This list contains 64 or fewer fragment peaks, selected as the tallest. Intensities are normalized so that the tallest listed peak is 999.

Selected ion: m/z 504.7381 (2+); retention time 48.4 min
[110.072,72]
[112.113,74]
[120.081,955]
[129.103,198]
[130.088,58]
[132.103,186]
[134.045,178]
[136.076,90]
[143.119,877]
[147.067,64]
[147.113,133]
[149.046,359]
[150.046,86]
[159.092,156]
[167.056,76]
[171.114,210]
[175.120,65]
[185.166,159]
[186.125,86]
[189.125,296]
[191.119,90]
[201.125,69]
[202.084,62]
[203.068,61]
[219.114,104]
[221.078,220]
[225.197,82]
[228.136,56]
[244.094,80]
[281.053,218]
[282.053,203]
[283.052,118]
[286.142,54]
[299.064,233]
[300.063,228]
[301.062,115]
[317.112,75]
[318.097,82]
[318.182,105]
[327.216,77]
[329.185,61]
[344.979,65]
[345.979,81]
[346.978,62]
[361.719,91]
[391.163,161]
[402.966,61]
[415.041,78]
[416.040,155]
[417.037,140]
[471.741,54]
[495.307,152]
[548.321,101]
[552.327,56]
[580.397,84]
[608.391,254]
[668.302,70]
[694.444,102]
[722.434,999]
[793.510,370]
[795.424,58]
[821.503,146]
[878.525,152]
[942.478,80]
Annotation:
* 120.081 = immonium F
* 134.045 = y1
* 143.119 = a2
* 171.114 = b2
* 203.068 = y2-18
* 221.078 = y2
* 244.094 = int(AGD)
* 286.142 = int(GDI)
* 317.112 = y3-18
* 318.097 = y3-17
* 318.182 = b3
* 391.163 = int(FAGD)
Assignment: GIFAGDINSD
How sure: 90%
Other candidates: none
Modified residues: none; Chemical formula: C43H65N11O17; Theoretical neutral mass: 1007.4560 Da; Bond coverage: 4 of 9; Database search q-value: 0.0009; Measured neutral mass: 1007.462 Da; Residues whose order the peaks leave open: G1-I2, A4-N8

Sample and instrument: The sample was taken from Saccharomyces cerevisiae. Sample details: material: mitochondria; genotype: fmp40 deletion; method: Orbitrap Exploris 480, DDA positive mode. Protease for the digest: trypsin. The fragments were produced by HCD.